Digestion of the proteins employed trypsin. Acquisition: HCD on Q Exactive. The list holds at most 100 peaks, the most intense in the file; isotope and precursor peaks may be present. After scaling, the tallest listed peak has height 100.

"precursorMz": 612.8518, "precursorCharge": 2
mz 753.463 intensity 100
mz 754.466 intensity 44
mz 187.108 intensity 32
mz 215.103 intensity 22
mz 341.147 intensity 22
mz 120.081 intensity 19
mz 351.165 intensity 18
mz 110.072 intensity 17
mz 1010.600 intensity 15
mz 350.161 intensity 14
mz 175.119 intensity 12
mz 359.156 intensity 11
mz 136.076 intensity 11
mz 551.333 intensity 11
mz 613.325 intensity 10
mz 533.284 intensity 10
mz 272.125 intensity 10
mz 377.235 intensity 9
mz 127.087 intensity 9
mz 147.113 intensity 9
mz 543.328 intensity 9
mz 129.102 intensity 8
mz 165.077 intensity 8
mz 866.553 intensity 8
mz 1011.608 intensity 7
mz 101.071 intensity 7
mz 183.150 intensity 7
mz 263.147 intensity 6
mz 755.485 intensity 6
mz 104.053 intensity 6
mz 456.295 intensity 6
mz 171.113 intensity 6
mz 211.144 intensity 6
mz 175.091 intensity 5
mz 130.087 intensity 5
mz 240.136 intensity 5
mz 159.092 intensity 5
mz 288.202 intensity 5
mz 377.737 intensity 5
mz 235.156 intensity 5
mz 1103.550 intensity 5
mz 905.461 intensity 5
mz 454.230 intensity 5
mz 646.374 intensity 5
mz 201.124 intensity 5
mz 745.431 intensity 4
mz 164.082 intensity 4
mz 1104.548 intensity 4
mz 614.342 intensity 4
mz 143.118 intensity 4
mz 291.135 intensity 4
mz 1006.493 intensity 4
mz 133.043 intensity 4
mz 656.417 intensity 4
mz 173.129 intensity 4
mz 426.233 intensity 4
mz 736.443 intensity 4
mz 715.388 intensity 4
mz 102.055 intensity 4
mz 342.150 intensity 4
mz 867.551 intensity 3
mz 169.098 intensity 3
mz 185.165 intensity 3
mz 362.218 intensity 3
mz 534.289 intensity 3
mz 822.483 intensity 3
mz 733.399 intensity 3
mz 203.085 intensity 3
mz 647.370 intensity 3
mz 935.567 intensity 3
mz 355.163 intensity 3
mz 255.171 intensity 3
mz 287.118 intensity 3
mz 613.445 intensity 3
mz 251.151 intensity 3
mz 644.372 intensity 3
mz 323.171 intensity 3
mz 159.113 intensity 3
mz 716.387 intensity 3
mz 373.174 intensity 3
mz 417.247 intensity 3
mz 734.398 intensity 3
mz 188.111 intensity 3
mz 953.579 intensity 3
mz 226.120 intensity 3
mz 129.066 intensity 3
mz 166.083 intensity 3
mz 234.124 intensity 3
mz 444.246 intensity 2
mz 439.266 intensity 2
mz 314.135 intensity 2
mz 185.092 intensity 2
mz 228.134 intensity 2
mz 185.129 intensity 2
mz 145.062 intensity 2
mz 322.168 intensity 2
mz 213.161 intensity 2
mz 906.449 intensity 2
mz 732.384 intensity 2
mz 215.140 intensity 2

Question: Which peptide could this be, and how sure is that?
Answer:
1) DVGSLPLSPALR	secure

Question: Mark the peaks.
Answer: 145.062 [int GS], 169.098 [int PA], 173.129 [int SL-28], 175.119 [y1], 183.150 [int LP-28], 185.092 [int SP], 185.129 [int AL], 187.108 [a2], 188.111 [a2 13C], 201.124 [int SL], 211.144 [int LP], 215.103 [b2], 272.125 [b3], 288.202 [y2], 341.147 [b4-18], 342.150 [b4-18 13C], 359.156 [b4], 377.235 [y7^2], 377.737 [y7^2 13C], 439.266 [y4-17], 454.230 [b5-18], 456.295 [y4], 543.328 [y5], 656.417 [y6], 736.443 [y7-17], 753.463 [y7], 754.466 [y7 13C], 866.553 [y8], 867.551 [y8 13C], 935.567 [y9-18], 953.579 [y9], 1010.600 [y10], 1011.608 [y10 13C]

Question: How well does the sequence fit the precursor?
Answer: Calculated m/z 612.8510 implies an error of +1.4 ppm.

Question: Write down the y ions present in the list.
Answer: y1, y2, y4, y5, y6, y7, y8, y9 and y10.

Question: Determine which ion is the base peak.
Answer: For m/z 753.463, the assignment is y7: the last 7 residues (PLSPALR), charge 1+.

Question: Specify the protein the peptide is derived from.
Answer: DNA repair protein RAD51 homolog 3 (RAD51C, A0A8V1AKT1, Gallus gallus), residues 4 to 15.